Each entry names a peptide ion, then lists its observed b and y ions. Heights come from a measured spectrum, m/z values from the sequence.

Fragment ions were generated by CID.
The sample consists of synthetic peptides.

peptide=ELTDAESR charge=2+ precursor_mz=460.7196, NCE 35
BEGIN PEAKS
  175.119 [333] y1
  243.134 [123] b2
  262.151 [1000] y2
  289.132 [70] y5++
  339.656 [368] y6++
  344.182 [246] b3
  391.194 [790] y3
  396.198 [140] y7++
  530.246 [53] b5
  577.258 [316] y5
  659.288 [35] b6
  678.305 [246] y6
  746.320 [18] b7
  791.389 [140] y7
END PEAKS

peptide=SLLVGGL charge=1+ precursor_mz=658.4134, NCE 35
BEGIN PEAKS
  189.123 [10] y2
  201.123 [110] b2
  246.145 [40] y3
  314.207 [670] b3
  345.213 [560] y4
  413.276 [1000] b4
  458.297 [400] y5
  470.297 [710] b5
  527.319 [600] b6
  571.381 [40] y6
END PEAKS

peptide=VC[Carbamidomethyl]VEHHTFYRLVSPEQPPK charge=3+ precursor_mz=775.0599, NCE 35
BEGIN PEAKS
  244.166 [40] y2
  260.106 [50] b2
  299.663 [30] y5++
  313.142 [20] b5++
  341.218 [340] y3
  348.190 [20] y6++
  359.175 [70] b3
  391.706 [10] y7++
  432.195 [30] b7++
  441.240 [20] y8++
  469.277 [100] y4
  488.217 [60] b4
  497.782 [20] y9++
  505.729 [20] b8++
  587.261 [90] b9++
  598.320 [40] y5
  625.276 [160] b5
  657.364 [50] y11++
  665.311 [100] b10++
  695.372 [100] y6
  721.854 [140] b11++
  730.898 [100] y12++
  762.335 [140] b6
  781.422 [20] y13++
  782.404 [100] y7
  814.904 [60] b13++
  849.952 [160] y14++
  863.383 [50] b7
  881.473 [50] y8
  918.481 [460] y15++
  927.951 [520] b15++
  983.003 [530] y16++
  991.981 [1000] b16++
  994.557 [80] y9
  1032.537 [600] y17++
  1040.507 [70] b17++
  1089.033 [20] b18++
  1112.552 [60] y18++
  1150.658 [10] y10
  1173.515 [50] b9
  1329.616 [20] b10
  1541.768 [20] b12
  1628.800 [20] b13
END PEAKS

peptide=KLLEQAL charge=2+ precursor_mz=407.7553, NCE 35
BEGIN PEAKS
  132.102 [220] y1
  203.139 [190] y2
  242.186 [70] b2
  242.660 [10] b4++
  306.689 [30] b5++
  331.198 [130] y3
  342.208 [290] b6++
  355.270 [260] b3
  460.240 [200] y4
  484.313 [190] b4
  573.324 [90] y5
  612.372 [350] b5
  683.409 [1000] b6
END PEAKS

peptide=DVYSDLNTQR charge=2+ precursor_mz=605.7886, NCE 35
BEGIN PEAKS
  175.119 [21] y1
  215.103 [62] b2
  303.178 [31] y2
  373.693 [10] y6++
  378.166 [52] b3
  404.225 [62] y3
  417.209 [31] y7++
  465.198 [83] b4
  498.741 [1000] y8++
  518.268 [125] y4
  548.275 [135] y9++
  580.225 [94] b5
  631.352 [104] y5
  693.309 [52] b6
  746.379 [156] y6
  807.352 [31] b7
  833.411 [198] y7
  908.400 [21] b8
  996.474 [156] y8
  1036.458 [31] b9
END PEAKS

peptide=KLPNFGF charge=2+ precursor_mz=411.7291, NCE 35
BEGIN PEAKS
  166.086 [210] y1
  223.108 [100] y2
  242.186 [570] b2
  329.190 [90] b6++
  339.239 [60] b3
  370.176 [90] y3
  453.282 [100] b4
  484.219 [110] y4
  581.272 [1000] y5
  600.350 [130] b5
  657.372 [330] b6
END PEAKS

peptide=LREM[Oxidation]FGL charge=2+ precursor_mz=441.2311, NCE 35
BEGIN PEAKS
  132.102 [378] y1
  189.123 [811] y2
  270.192 [406] b2
  336.192 [514] y3
  347.173 [54] b5++
  375.684 [1000] b6++
  384.689 [838] y6++
  399.235 [189] b3
  483.227 [108] y4
  546.270 [135] b4
  612.270 [541] y5
  693.339 [216] b5
  750.360 [622] b6
  768.371 [135] y6
END PEAKS